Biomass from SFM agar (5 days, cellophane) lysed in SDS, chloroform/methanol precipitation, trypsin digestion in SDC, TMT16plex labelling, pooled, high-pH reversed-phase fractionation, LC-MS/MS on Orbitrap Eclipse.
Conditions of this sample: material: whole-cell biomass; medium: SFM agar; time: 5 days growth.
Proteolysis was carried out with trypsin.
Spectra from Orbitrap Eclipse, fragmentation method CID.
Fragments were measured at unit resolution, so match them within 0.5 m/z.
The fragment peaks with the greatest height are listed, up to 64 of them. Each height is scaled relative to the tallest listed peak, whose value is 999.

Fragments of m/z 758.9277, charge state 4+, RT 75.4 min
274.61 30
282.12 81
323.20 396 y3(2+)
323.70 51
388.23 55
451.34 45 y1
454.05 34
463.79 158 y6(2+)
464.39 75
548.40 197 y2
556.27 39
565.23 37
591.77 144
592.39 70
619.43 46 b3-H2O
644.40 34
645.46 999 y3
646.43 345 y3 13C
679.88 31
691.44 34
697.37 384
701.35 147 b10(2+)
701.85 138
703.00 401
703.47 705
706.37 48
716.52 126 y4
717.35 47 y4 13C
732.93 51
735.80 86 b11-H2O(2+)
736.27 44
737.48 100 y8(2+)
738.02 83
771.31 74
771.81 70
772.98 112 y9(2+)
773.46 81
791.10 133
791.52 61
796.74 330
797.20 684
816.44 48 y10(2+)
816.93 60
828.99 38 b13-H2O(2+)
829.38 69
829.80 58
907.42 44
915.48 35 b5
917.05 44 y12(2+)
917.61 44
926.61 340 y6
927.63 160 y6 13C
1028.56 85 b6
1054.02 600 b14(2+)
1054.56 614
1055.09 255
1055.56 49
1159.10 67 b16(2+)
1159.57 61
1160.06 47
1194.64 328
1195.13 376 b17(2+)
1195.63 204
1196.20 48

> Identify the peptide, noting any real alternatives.
(tmtpro)-AFNDYLTANSSADK(tmtpro)PIAPPK(tmtpro)
Confidence: 99%